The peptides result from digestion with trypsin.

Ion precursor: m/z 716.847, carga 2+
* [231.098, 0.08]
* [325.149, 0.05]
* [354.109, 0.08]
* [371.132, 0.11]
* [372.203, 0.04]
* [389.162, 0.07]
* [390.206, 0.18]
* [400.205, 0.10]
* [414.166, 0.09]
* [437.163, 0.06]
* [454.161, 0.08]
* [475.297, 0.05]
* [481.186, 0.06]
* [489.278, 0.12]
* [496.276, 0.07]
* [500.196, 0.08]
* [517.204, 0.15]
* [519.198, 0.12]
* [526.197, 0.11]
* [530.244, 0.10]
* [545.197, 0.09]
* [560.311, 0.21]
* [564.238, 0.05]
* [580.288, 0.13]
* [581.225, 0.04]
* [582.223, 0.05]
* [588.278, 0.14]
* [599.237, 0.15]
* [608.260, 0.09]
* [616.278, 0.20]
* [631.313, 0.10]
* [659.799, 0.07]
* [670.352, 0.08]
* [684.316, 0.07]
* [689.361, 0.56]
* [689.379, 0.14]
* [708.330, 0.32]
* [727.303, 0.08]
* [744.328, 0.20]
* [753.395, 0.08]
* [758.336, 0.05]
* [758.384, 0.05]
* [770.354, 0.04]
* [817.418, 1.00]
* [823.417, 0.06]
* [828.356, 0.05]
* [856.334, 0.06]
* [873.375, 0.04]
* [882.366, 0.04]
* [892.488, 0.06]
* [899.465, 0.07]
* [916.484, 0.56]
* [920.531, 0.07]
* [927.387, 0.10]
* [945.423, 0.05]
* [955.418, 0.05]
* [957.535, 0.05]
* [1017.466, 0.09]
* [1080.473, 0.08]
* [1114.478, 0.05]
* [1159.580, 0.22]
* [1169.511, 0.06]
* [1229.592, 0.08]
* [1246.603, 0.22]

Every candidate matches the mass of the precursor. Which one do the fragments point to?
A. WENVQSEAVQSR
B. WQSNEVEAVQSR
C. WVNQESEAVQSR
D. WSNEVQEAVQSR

WSNEVQEAVQSR, labeled D.

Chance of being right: 0.99
Marked peaks: 371.132 -> b3-NH3 | 372.203 -> y3-H2O | 390.206 -> y3 | 400.205 -> y7-H2O++ | 489.278 -> y4 | 517.204 -> b4 | 560.311 -> y5 | 580.288 -> y10++ | 588.278 -> a5 | 616.278 -> b5 | 689.361 -> y6 | 708.330 -> parent-NH3++ | 727.303 -> b6-NH3 | 744.328 -> b6 | 817.418 -> y7 | 873.375 -> b7 | 899.465 -> y8-NH3 | 916.484 -> y8 | 927.387 -> b8-NH3 | 1159.580 -> y10 | 1229.592 -> y11-NH3 | 1246.603 -> y11